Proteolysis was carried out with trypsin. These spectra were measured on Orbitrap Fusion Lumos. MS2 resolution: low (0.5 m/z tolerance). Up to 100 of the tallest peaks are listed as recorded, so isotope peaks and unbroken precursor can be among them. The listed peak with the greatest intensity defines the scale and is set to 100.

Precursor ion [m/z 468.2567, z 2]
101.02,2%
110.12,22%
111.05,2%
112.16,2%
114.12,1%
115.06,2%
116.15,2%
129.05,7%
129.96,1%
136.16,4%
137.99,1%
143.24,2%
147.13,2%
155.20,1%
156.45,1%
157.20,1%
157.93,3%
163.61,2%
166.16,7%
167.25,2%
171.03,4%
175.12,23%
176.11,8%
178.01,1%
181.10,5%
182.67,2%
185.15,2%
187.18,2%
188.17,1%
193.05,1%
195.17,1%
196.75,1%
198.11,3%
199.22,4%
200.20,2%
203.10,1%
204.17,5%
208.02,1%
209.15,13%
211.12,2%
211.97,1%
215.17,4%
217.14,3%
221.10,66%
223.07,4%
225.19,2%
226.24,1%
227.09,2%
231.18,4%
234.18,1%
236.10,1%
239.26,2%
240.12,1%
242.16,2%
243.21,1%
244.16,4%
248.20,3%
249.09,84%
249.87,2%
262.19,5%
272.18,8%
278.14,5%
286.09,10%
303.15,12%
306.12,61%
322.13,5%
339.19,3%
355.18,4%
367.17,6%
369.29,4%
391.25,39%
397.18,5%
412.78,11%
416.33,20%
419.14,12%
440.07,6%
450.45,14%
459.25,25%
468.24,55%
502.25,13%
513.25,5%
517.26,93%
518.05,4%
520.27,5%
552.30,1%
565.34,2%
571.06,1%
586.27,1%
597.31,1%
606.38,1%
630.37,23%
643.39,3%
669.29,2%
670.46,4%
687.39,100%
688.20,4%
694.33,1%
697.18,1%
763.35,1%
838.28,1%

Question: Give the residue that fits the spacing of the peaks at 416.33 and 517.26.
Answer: Here the gap is 100.93, a match for threonine (T) with its residue mass of 101.05.

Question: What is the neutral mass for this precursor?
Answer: 934.499 Da [(m/z − 1.00728) × 2].

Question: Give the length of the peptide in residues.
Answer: Length: 8 residues.

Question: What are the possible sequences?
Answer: [-17.0265]-QHGITLQR (0.99)

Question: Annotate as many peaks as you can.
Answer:
y1	175.12
y2	303.15
y3	416.33
y4	517.26
y5	630.37
y6	687.39
y7^2	412.78
b1	112.16
b2	249.09
b3	306.12
b4	419.14
b5	520.27
y2-17	286.09
y6-18	669.29
y6-17	670.46
b2-18	231.18
b5-18	502.25
a2	221.10
a3	278.14
precursor-18^2	459.25
imm. H	110.12
y6 iso1	688.20

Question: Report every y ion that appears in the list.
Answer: y1, y2, y3, y4, y5, y6 and y7.

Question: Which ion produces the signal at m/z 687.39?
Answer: For m/z 687.39, the assignment is y6: the last 6 residues (GITLQR), charge 1+.

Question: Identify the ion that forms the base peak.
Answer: m/z 687.39 is assigned as y6, that is, the last 6 residues (GITLQR), charge 1+.